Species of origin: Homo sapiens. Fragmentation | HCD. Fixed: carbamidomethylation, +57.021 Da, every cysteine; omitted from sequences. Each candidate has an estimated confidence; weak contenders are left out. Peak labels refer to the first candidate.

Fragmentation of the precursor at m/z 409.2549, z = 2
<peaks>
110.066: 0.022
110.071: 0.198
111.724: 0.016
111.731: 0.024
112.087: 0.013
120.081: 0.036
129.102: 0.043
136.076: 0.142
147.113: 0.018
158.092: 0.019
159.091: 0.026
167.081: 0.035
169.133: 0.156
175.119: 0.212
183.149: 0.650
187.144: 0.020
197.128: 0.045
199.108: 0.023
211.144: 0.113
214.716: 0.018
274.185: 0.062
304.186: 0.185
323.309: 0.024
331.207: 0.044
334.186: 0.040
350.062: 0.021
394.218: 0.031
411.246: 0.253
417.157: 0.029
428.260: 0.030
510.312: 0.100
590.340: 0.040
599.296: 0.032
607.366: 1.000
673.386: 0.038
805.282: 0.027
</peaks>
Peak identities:
- y1 +R, 175.119
- y2 +V, 274.185
- y3 +H, 411.246
- y4 +V, 510.312
- y5 +P, 607.366
- y5²⁺, 304.186
- b2 +PL, 211.144
- y1-NH3, 158.092
- y3-NH3, 394.218
- y5-NH3, 590.340
- a2, 183.149
- int PV-CO, 169.133
- int PV, 197.128
- int PVH, 334.186
- H immonium, 110.071
- R-NH3 immonium, 112.087
Assignment: PLPVHVR 0.99
Modified residues: none | Formula: C38H64N12O8 | Mass error: -2.2 ppm | Precursor neutral mass: 816.495 Da | Order not fixed by the main ion series: P1-L2